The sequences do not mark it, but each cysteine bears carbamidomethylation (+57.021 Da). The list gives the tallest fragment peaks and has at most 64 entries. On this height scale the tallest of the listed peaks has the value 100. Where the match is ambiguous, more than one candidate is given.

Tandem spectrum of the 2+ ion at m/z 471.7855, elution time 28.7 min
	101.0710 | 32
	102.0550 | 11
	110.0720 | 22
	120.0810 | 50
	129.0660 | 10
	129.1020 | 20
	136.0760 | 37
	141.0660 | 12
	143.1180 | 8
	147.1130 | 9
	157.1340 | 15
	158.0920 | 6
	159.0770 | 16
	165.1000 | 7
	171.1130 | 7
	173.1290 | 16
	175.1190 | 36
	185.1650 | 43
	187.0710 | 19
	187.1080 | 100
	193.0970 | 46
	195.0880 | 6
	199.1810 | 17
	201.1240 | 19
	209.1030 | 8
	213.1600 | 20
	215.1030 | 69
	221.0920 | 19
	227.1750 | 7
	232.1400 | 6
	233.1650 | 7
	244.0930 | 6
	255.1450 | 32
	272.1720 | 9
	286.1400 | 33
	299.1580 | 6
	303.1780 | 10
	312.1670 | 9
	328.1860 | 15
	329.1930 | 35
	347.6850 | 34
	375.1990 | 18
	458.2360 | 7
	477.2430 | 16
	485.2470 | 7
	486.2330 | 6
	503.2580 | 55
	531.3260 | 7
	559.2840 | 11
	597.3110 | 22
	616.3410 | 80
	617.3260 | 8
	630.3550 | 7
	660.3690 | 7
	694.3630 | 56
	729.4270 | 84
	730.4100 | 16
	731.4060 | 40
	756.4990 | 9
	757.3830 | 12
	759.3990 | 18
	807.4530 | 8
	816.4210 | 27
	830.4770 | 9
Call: GEGAAVVVLK (toss-up, 50%) / LVLLEEAR (long shot, 20%)
Another sequence also explains some of the peaks.
Observed mass: 941.556 Da
Peak annotations (first sequence): {"147.1130": "y_1", "756.4990": "y_8", "187.0710": "b_2", "244.0930": "b_3", "129.1020": "y_1-H2O", "159.0770": "a_2", "102.0550": "immonium E"}

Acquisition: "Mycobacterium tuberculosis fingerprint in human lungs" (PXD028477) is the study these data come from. Species listed for the study: Homo sapiens and Mycobacterium tuberculosis H37Rv. Sample conditions: material: exhaled breath condensate; extract: total protein, trypsin digest. Proteolytic enzyme: trypsin. The instrument used was Q Exactive HF-X.